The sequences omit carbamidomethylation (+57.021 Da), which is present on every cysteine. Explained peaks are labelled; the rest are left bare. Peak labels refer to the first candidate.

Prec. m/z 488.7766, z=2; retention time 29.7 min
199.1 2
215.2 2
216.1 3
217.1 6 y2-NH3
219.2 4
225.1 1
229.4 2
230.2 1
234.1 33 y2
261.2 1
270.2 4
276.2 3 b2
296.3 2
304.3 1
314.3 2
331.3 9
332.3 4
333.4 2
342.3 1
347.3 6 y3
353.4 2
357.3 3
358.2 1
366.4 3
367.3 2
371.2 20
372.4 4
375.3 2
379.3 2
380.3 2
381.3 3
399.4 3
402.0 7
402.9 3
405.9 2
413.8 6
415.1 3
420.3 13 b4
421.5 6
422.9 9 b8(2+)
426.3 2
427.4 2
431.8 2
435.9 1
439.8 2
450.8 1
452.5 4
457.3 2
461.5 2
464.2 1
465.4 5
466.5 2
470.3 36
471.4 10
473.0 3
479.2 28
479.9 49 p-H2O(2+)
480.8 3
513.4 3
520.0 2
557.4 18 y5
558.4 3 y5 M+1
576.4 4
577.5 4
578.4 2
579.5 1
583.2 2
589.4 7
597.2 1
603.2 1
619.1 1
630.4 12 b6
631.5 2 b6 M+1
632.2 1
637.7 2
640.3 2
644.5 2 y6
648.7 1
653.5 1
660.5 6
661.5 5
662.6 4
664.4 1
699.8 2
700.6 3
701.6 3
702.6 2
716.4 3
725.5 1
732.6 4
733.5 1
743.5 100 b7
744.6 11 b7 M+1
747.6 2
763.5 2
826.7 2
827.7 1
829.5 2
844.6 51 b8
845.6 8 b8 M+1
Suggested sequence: KFGSPLITN
Conf.: firm
Close rivals: none
Elemental formula: C45H73N11O13; Precursor mass error: -0.3 ppm; Explained intensity: 52%; Backbone bonds with an ion: 6 of 8; Protein: Chaperonin GroEL (groEL, P28598); Organism: Bacillus subtilis; Neutral mass: 975.539 Da

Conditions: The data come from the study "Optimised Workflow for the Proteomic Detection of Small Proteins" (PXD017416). Origin (species): Bacillus subtilis subsp. subtilis str. 168. Digestion enzyme: trypsin. Fragmentation used: CID. Fragment m/z values are accurate only to about 0.5.